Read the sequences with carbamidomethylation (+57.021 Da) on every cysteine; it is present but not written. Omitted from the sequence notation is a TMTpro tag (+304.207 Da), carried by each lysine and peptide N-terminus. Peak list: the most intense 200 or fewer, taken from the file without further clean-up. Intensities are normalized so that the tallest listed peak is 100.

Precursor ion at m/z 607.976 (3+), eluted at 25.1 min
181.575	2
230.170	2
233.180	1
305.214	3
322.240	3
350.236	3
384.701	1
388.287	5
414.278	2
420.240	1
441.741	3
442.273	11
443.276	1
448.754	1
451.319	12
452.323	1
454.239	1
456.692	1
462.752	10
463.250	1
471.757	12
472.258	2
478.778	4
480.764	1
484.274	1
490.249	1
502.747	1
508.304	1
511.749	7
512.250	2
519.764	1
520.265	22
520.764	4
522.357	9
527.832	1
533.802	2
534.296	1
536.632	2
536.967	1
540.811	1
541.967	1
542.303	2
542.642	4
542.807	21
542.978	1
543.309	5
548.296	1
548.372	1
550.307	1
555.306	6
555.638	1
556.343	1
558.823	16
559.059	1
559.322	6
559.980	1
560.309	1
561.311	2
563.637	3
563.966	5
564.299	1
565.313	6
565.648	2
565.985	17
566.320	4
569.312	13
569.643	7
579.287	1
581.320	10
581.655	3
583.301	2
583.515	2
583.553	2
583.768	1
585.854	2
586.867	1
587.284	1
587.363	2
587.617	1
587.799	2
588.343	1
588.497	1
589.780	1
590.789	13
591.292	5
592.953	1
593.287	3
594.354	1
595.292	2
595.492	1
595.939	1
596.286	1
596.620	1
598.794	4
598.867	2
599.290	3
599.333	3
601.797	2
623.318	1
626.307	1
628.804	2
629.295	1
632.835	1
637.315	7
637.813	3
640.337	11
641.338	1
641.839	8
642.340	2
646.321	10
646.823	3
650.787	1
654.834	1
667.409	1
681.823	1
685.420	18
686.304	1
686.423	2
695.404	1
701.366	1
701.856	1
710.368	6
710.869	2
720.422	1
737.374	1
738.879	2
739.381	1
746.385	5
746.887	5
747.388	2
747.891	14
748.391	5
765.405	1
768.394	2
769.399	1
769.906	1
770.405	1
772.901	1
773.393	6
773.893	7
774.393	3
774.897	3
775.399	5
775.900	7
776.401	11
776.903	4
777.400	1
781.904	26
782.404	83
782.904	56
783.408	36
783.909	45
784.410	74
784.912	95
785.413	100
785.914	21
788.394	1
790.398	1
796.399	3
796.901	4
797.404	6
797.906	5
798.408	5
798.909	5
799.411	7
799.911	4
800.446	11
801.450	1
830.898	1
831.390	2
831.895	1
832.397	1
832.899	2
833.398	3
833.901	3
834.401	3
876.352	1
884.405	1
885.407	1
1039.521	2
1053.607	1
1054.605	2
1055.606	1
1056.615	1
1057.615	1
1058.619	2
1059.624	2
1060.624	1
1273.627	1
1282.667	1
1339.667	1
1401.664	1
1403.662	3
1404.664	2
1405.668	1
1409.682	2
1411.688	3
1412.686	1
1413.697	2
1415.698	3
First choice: HES(+79.97)QRDYAK
Certainty: 99%
Formula: C63[13C]14H123N18[15N]4O26P | Explained intensity: 16% | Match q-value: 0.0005 | Source protein: Hematopoietic lineage cell-specific protein (Hcls1, P49710) | Protein positions: 184-192 | Taxon: Mus musculus | Neutral mass: 1820.906 Da | Residues whose order the peaks leave open: none
Matched peaks:
  305.21 cleaved tag
  384.70 b4-H3PO4++
  414.28 a1
  442.27 b1
  443.28 b1 iso1
  451.32 y1
  452.32 y1 iso1
  462.75 b5-H3PO4++
  463.25 b5-H3PO4++ iso1
  478.78 y5++
  520.27 b6-H3PO4++
  520.76 b6-H3PO4++ iso1
  522.36 y2
  533.80 y6-H2O++
  534.30 y6-NH3++
  542.81 y6++
  543.31 y6++ iso1
  601.80 b7-H3PO4++
  626.31 y7++
  637.32 b8-H3PO4++
  637.81 b8-H3PO4++ iso1
  640.34 b3-H3PO4
  641.34 b3-H3PO4 iso1
  641.84 y8-H3PO4++
  642.34 y8-H3PO4++ iso1
  650.79 b7++
  667.41 y3-H2O
  681.82 y8-H2O++
  685.42 y3
  686.30 b8++
  686.42 y3 iso1
  768.39 b4-H3PO4
  769.40 b4-H3PO4 iso1
  770.41 b4-H3PO4 iso2
  800.45 y4
  801.45 y4 iso1
  1039.52 b6-H3PO4
  1273.63 b8-H3PO4
  1282.67 y8-H3PO4

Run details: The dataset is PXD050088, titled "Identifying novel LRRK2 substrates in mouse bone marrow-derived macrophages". In terms of species, the sample is from Mus musculus. Sample conditions: material: bone marrow-derived macrophages. Enzymatic digestion was performed using trypsin. Fragmentation by CID; spectra measured on Orbitrap Eclipse.